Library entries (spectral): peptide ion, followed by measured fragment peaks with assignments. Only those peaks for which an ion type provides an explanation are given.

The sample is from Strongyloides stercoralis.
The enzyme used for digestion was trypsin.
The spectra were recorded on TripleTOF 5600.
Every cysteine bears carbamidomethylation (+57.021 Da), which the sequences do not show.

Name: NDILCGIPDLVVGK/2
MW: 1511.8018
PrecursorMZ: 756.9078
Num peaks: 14
230.08 39 b2
303.20 24 y3
326.17 23 int IPD
331.15 15 int LCG
343.16 100 b3
402.27 21 y4
425.24 20 int PDLV
456.24 21 b4
673.30 16 b6
727.43 94 y7
786.38 19 b7
897.55 35 y9
1057.58 70 y10
1170.65 65 y11
Certainty: almost certain, 99%

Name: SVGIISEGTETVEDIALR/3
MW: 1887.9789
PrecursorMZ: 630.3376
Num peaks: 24
159.11 11 a2
175.12 7 y1
187.11 8 b2
244.13 14 b3
329.22 13 a4
357.22 14 b4
359.25 11 y3
470.30 11 b5
472.32 21 y4
587.35 19 y5
668.36 5 b7-H2O
698.39 8 y6-H2O
716.40 100 y6
815.45 12 y7
916.50 23 y8
973.48 6 b10
1027.56 6 y9-H2O
1045.57 8 y9
1056.53 8 b11-H2O
1074.54 5 b11
1185.63 4 y11-H2O
1203.61 7 y11
1302.66 5 b13
1514.78 5 y14-H2O
Certainty: almost certain, 99%

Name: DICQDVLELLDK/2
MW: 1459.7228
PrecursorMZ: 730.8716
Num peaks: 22
201.12 62 a2
229.12 26 b2
262.14 39 y2
289.10 21 int CQ
356.22 18 int LEL
375.22 25 y3
389.15 39 b3
404.12 31 int CQD
457.23 15 int DVLE
488.31 36 y4
599.34 15 y5-H2O
608.31 24 y10-NH3++
617.36 60 y5
829.51 35 y7
944.53 100 y8
1054.59 14 y9-H2O
1055.57 37 y9-NH3
1072.58 43 y9
1086.51 18 b9
1215.59 15 y10-NH3
1232.63 82 y10
1460.73 41 p
Certainty: almost certain, 99%

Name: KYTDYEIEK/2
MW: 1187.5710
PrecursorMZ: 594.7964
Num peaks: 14
129.10 45 y1-H2O
136.08 24 Imm-Y
258.14 26 y2-H2O
389.24 22 y3
509.19 23 int TDYE
518.28 22 y4
586.28 44 p-NH3++
681.34 23 y5
796.37 31 y6
800.33 20 b6
897.42 27 y7
913.42 21 b7
1042.49 24 b8
1060.49 100 y8
Certainty: almost certain, 99%

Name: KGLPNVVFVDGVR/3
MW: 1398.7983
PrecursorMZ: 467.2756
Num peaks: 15
120.08 15 Imm-F
247.15 5 b5-NH3++
274.18 4 y2
331.21 28 y3
446.24 22 y4
493.28 7 b5-NH3
510.31 50 b5
545.31 28 y5
581.38 12 a6
609.38 4 b6
680.44 4 a7
692.37 100 y6
708.43 25 b7
791.45 10 y7
855.51 13 b8
Certainty: almost certain, 99%